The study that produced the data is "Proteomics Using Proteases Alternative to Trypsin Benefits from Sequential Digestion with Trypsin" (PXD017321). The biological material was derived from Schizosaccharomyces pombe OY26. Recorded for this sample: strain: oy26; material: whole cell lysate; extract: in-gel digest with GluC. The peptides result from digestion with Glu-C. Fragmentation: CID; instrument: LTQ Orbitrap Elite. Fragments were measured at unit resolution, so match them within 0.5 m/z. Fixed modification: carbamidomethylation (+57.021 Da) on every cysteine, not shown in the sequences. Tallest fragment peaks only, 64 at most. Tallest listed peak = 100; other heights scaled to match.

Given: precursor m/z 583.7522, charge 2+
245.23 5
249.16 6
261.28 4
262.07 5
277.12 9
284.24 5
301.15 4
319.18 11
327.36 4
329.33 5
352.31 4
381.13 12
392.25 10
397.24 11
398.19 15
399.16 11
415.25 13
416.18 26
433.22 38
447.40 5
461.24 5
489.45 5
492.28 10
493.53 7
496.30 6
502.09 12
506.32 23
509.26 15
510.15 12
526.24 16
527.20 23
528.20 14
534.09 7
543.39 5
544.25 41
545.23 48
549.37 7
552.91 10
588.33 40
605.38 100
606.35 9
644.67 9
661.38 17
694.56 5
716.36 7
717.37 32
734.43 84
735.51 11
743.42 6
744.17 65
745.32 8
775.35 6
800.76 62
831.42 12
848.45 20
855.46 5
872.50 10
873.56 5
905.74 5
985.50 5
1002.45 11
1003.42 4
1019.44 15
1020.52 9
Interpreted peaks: y2 at 262.07; y3 at 319.18; y4 at 433.22; y6 at 661.38; y7 at 775.35; b2 at 277.12; b3 at 392.25; b4 at 506.32; b5 at 605.38; b6 at 734.43; b7 at 848.45; b9 at 1019.44; y2-NH3 at 245.23; y3-H2O at 301.15; y4-H2O at 415.25; y4-NH3 at 416.18; y5-NH3 at 545.23; b5-NH3 at 588.33; b6-H2O at 716.36; b6-NH3 at 717.37; b7-NH3 at 831.42; b9-NH3 at 1002.45; a2 at 249.16; b5 iso1 at 606.35; b6 iso1 at 735.51; b9-NH3 iso1 at 1003.42; b9 iso1 at 1020.52
Matches:
  LYDNVENGNE | firm
Elemental formula: C48H71N13O21 | Precursor error: +0.9 ppm | Share of listed intensity explained: 56% | Bond coverage: 8 of 9 | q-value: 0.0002 | Taxon: Schizosaccharomyces pombe | Precursor neutral mass: 1165.490 Da | Order taken from the database: L1-Y2